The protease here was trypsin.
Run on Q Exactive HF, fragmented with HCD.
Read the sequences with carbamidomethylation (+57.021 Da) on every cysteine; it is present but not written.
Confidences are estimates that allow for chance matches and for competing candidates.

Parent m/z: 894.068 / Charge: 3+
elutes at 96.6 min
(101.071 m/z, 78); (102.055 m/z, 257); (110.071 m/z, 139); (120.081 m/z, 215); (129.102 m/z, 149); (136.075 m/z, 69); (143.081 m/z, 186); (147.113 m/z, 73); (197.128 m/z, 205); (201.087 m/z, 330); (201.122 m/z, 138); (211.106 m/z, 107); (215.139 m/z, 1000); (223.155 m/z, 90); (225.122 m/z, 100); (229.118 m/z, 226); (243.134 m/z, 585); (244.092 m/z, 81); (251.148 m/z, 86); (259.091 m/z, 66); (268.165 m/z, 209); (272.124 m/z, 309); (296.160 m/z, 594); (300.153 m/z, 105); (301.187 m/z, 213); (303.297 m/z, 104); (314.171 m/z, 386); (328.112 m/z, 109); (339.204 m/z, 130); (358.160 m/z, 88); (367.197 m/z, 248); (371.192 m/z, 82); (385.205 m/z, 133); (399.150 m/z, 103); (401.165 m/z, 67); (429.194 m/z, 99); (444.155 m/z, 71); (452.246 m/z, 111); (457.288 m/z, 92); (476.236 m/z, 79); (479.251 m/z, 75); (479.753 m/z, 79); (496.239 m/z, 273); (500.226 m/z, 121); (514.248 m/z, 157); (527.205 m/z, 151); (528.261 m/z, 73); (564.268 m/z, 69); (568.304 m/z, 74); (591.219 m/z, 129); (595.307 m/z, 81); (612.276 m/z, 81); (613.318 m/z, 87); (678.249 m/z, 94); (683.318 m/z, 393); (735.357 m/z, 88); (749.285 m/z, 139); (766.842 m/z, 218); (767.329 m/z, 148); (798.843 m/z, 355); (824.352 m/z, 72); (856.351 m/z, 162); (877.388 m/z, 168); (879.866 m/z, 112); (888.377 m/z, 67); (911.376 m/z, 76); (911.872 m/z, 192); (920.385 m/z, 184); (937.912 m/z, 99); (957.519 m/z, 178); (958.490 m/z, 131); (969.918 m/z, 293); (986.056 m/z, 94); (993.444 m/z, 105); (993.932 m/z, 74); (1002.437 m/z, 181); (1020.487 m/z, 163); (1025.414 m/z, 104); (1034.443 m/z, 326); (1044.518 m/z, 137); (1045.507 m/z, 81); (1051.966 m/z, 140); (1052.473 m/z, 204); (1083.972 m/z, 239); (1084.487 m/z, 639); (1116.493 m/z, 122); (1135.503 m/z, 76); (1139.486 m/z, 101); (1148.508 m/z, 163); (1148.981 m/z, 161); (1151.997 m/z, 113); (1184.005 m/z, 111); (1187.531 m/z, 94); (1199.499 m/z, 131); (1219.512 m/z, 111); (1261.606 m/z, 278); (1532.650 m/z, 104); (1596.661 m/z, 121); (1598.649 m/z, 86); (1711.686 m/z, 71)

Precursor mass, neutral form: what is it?
The value is 2679.182 Da, the product of (m/z − 1.00728) and 3.

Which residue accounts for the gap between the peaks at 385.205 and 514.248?
The spacing of 129.043 matches glutamate (E), whose residue mass is 129.043.

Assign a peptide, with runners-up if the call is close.
ELAAEVEVQDGPNEDGEM[Oxidation]FM[Oxidation]RPGK
How sure: confident, 99%

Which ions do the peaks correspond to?
ion	m/z
imm Q	101.07
a1	102.06
imm F	120.08
y1-H2O	129.10
int AA	143.08
y1	147.11
int AE	201.09
int EV-CO	201.12
int EV-H2O	211.11
a2	215.14
b2-H2O	225.12
int EV	229.12
b2	243.13
int QD	244.09
int AAE	272.12
b3-H2O	296.16
int AEV	300.15
y3	301.19
b3	314.17
int EVE	358.16
b4-H2O	367.20
int AAEV	371.19
b4	385.21
int AEVE	429.19
y4	457.29
b5-H2O	496.24
b5	514.25
b6-H2O	595.31
b6	613.32
y14-CH4SO^2	766.84
y14^2	798.84
y15-CH4SO^2	824.35
y15^2	856.35
prec-NH3^3	888.38
y16-H2O^2	911.38
y16-NH3^2	911.87
y16^2	920.39
y17-CH4SO^2	937.91
y17^2	969.92
y18-CH4SO^2	1002.44
y9-CH4SO	1020.49
y18^2	1034.44
y19^2	1083.97
y9	1084.49
y20-CH4SO^2	1116.49
y20-H2O^2	1139.49
y20^2	1148.51
y21^2	1184.01
y22-CH4SO^2	1187.53
y10	1199.50
y22^2	1219.51
y14	1596.66
y15	1711.69